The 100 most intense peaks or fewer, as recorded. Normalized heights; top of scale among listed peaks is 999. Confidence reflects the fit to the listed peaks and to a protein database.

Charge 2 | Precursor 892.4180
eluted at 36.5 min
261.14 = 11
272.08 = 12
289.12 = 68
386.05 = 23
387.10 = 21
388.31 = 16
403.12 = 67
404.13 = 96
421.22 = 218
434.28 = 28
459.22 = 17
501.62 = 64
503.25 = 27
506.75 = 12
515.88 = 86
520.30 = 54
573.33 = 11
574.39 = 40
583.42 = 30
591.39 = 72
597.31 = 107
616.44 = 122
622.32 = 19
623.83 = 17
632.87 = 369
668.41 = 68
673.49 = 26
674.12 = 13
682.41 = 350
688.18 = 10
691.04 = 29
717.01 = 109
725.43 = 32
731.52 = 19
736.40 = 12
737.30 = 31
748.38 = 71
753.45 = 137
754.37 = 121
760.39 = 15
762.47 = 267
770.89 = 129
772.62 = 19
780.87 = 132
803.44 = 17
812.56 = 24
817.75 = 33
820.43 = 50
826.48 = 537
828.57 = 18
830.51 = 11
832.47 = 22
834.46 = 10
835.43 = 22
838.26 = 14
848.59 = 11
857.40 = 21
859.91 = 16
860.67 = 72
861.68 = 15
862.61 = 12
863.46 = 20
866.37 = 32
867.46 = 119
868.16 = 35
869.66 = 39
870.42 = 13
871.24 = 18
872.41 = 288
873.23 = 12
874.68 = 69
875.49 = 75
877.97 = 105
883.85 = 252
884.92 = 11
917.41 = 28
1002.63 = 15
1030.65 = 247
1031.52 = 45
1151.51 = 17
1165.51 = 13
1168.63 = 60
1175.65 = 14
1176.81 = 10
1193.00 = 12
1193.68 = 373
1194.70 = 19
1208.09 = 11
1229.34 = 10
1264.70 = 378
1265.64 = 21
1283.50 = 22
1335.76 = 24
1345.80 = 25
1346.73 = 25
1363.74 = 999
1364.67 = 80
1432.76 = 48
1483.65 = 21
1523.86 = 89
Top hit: [TMT6plex]-ATVDHNYYAVC[Carbamidomethyl]QN (99%)
Modified residues: a TMT 6/10/11-plex tag on the N-terminus and carbamidomethylation on C11
Chemical formula: C74[13C]4H115N20[15N]O25S
Share of listed intensity explained: 66%
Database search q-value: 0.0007
From protein: Divergent protein kinase domain 2A (DIPK2A, Q8NDZ4)
Peaks accounted for: b10 at 1363.74 | b12 2+ at 826.48 | b9 at 1264.70 | b8 at 1193.68 | b9 2+ at 632.87 | b10 2+ at 682.41 | b11 2+ at 762.47 | b7 at 1030.65 | y3 at 421.22 | b5 at 753.45 | b4 at 616.44 | y6 at 754.37 | b6 at 867.46 | b8 2+ at 597.31 | y3-NH3 at 404.13 | b11 at 1523.86 | b7 2+ at 515.88 | y5 at 591.39 | y3-H2O at 403.12 | y9 at 1168.63 | y4 at 520.30 | y5-NH3 at 574.39 | a5 at 725.43 | y6-NH3 at 737.30 | y7 at 917.41 | y4-NH3 at 503.25 | b10-H2O at 1345.80 | a10 at 1335.76 | y10 at 1283.50 | y12 at 1483.65 | b8 isotope at 1194.70

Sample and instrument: Source species: Homo sapiens. Conditions of this sample: run type: fraction series; strain: Jurkat; material: cells; health: T-cell acute lymphoblastic leukemia cell line; time: 4 hours; tmt channels: vehicle (DMSO) x3, ALV1 1 µM, ALV2 1 µM; fraction: 17. The protease here was trypsin. MS instrument: Orbitrap Fusion Lumos | fragmentation: CID. Fragment masses are of low resolution, good to about 0.5 m/z.